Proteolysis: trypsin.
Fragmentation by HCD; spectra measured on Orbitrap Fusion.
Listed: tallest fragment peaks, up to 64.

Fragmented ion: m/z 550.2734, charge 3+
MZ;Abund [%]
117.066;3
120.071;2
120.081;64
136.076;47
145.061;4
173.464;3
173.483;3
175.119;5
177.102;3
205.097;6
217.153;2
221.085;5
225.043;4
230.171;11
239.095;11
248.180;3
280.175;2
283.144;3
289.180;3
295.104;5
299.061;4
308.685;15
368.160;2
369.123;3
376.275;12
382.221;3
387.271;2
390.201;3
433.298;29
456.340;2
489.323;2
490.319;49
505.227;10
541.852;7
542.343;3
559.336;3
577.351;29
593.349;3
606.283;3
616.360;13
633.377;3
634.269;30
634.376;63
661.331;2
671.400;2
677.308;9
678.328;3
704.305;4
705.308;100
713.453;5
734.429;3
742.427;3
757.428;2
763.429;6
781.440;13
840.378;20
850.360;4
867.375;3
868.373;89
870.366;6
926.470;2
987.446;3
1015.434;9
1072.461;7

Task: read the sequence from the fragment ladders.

The precursor, m/z 550.2734 with charge state 3+, has neutral mass 1647.798 Da.

y series (read from the C-terminus; start 19.018, water plus a proton):
y1 376.275: +357.257 = K(+229.16)
y2 433.298: +57.023 = G
y3 490.319: +57.021 = G
y4 577.351: +87.032 = S
y5 634.376: +57.025 = G
y6 781.440: +147.064 = F
MH+ minus the last y ion: 867.37 = an unresolved gap

b series (read from the N-terminus; start 1.007, a proton):
b1 390.201: +389.194 = C(+57.02) with the terminal +229.16
b2 505.227: +115.026 = D
b3 634.269: +129.042 = E
b4 705.308: +71.039 = A
b5 868.373: +163.065 = Y
b6 1015.434: +147.061 = F
b7 1072.461: +57.027 = G

The peptide [+229.1629]-C[+57.0215]DEAYFGSGGK[+229.1629] is the match, with a theoretical mass of 1647.797 Da.

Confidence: very strong, 99%
Annotation: b4 (705.308), b5 (868.373), Imm-F (120.081), y5 (634.376), y3 (490.319), Imm-Y (136.076), b3 (634.269), y4 (577.351), y2 (433.298), a5 (840.378), y5-18^2 (308.685), y6 (781.440), y5-18 (616.360), y1 (376.275), tag ion (230.171), b2 (505.227), b6 (1015.434), a4 (677.308), b7 (1072.461), y6-18 (763.429), int. FG (205.097), int. GS (145.061), b5-18 (850.360), int. FG-28 (177.102), y4^2 (289.180), y6-18^2 (382.221), a6 (987.446), y4-18 (559.336), a3 (606.283), b1 (390.201), int. GS-28 (117.066), y4-18^2 (280.175), y2^2 (217.153), int. YFG (368.160)